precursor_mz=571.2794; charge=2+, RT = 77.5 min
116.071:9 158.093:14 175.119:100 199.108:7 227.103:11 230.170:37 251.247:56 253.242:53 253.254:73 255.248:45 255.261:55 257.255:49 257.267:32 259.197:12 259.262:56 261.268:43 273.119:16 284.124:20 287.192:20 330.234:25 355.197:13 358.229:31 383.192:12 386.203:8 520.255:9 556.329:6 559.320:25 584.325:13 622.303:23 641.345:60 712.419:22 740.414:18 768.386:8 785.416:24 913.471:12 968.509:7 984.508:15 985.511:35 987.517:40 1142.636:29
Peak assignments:
m/z 175.119: y1
m/z 520.255: y4
m/z 622.303: b3
m/z 158.093: y1-NH3
m/z 273.119: y2-NH3
m/z 230.170: tag ion
Possible identities:
1. (tmt)-YNDVMDR - strong
Monoisotopic mass: 1140.5436 Da
Precursor error: +0.5 ppm
Explained intensity: 17%
Bonds covered: 2 of 6
Species: Mytilus galloprovincialis
Precursor neutral mass: 1140.544 Da
Residues whose order the peaks leave open: Y1-D3, V4-D6
Probably co-isolated: (tmt)-GAPEGVLDR (2+), giving b2 358.229, y5 559.320, b4 584.325, b5 641.345, b6 740.414, y7 785.416

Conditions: This sample is of Mytilus galloprovincialis origin. Sample details: material: oocytes; multiplexed conditions: seawater control, DMSO 1.5 M, ethylene glycol 1.5 M, each cryoprotectant with flash freezing or monitored slow freezing; fraction: 1. Digestion of the proteins employed trypsin. Mass spectrometer: LTQ Orbitrap Elite.